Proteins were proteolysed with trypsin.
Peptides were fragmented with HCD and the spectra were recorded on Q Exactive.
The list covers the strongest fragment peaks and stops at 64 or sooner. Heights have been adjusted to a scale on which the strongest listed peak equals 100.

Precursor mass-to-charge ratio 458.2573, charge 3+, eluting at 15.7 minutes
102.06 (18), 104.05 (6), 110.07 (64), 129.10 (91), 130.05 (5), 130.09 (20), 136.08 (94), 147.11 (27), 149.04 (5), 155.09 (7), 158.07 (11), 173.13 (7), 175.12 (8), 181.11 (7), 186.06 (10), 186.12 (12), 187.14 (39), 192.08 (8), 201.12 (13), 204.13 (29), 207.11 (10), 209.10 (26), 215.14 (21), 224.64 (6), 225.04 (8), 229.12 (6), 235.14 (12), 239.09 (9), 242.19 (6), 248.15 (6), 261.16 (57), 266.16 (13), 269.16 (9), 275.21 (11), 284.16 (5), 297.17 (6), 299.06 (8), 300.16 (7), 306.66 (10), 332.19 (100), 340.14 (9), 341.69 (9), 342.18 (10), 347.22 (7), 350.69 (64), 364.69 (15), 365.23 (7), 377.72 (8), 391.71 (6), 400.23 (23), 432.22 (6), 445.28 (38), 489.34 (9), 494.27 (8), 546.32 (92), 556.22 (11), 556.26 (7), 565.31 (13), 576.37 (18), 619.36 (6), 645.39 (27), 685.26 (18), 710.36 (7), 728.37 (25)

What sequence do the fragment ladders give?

Precursor m/z = 458.2573, charge = 3+, neutral mass = 1371.750 Da.

The y ladder begins at 19.018 (water plus a proton) and is read from the C-terminus:
y1 147.11: +128.09 = K
y2 204.13: +57.02 = G
y3 261.16: +57.03 = G
y4 332.19: +71.03 = A
y5 445.28: +113.09 = L/I
y6 546.32: +101.04 = T
y7 645.39: +99.07 = V
Gap between the last y ion and the whole peptide (MH+): 727.37 = a stretch that the mass alone does not identify

b series | from N-terminus | start H+ (1.007):
b2 266.16: +265.15 = possibly H + K (order not shown)
b3 365.23: +99.07 = V
b4 494.27: +129.04 = E
b5 565.31: +71.04 = A
b6 728.37: +163.06 = Y

Result: <265.15>VEAYVTLAGGK, incomplete where a mass is shown. L stands for leucine or isoleucine, which have the same mass.

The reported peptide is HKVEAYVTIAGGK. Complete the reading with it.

265.15 Da is HK, whose residues add up to 265.154.
Peptide mass: 1371.751 Da (calculated).

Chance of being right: 99%
Fragment matches: y1 147.11; y2 204.13; y3 261.16; y4 332.19; y5 445.28; y6 546.32; y7 645.39; b2 266.16; b3 365.23; b4 494.27; b5 565.31; b6 728.37; b6²⁺ 364.69; y1-H2O 129.10; y1-NH3 130.09; y2-H2O 186.12; b2-H2O 248.15; b3-H2O 347.22; b6-H2O 710.36; int(VT-CO) 173.13; int(TI-CO) 187.14; int(VT) 201.12; int(TI) 215.14; int(VE) 229.12; int(VEA) 300.16; immonium E 102.06; immonium H 110.07; immonium Y 136.08